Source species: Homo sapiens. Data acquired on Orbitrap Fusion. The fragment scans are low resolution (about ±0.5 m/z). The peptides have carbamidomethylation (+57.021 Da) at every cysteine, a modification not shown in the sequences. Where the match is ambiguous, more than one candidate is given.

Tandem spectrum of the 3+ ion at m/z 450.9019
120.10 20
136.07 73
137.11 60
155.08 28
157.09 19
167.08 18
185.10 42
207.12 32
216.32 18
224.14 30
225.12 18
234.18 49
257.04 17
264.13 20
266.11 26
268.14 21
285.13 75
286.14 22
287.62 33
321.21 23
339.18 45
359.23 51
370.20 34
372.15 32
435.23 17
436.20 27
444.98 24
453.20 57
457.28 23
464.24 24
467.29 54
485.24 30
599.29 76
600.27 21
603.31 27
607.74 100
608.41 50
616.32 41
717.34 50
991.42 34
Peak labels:
- 185.10: y1 +R[+10.0083]
- 339.18: y3 +GP
- 453.20: y4 +N
- 616.32: y5 +Y
- 991.42: y8 +PYD
- 607.74: y10(2+) +GR[+10.0083]
- 457.28: b4
- 167.08: y1-18
- 264.13: y2-18
- 321.21: y3-18
- 435.23: y4-18
- 436.20: y4-17
- 603.31: b5-17
- 359.23: b6-18(2+)
- 444.98: precursor-18(3+)
- 136.07: immonium Y
Match: K[+8.0142]GR[+10.0083]PYDYNGPR[+10.0083]
Assignment confidence: high, 99%
Chemical formula: C40[13C]18H87N9[15N]10O17
Mass error: +0.3 ppm
Protein's organism: Homo sapiens
Residues the ladder does not order: G2-R3, Y5-D6, G9-P10